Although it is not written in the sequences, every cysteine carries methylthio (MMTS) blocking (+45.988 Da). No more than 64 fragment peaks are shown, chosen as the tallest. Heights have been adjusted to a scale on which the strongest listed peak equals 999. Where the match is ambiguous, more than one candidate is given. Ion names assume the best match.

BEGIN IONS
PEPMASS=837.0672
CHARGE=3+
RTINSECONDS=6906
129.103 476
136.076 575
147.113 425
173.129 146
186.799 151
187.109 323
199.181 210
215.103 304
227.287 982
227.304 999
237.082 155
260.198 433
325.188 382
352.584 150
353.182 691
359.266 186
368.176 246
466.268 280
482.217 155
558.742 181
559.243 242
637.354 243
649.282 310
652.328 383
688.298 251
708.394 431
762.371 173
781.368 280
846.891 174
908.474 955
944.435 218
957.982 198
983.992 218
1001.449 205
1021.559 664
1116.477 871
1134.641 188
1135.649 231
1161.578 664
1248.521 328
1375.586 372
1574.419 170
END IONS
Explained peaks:
mz,ion
147.113,y1
260.198,y2
359.266,y3
637.354,y5
708.394,y6
908.474,y8
1021.559,y9
1134.641,y10
368.176,b3
482.217,b4
652.328,b6
781.368,b7
944.435,b8
1001.449,b9
1116.477,b10
558.742,b10^2
1375.586,b12
688.298,b12^2
129.103,y1-H2O
187.109,internal-DV-CO
215.103,internal-DV
136.076,imm(Y)
559.243,b10^2 isotope
1135.649,y10 isotope
Leading candidate: MVHNGIEYGDMQLIAEAYDVLK
How sure: 90%
Other candidates: none found
Chemical formula: C111H173N27O35S2
Calculated monoisotopic mass: 2508.2029 Da
Share of listed intensity explained: 58%
Bond coverage: 15 of 21
From protein: 6-phosphogluconate dehydrogenase, decarboxylating 2 (PGD2, Q9FWA3)

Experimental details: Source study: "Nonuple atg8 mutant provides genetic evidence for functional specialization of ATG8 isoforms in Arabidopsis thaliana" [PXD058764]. Derived from Arabidopsis thaliana. Experimental condition: strain: Col-0; material: seedlings, 7-day-old; extract: streptavidin pull-down of biotinylated proteins, on-bead trypsin digest. The digest was prepared with trypsin. Acquisition details: instrument Orbitrap Exploris 480, fragmentation HCD.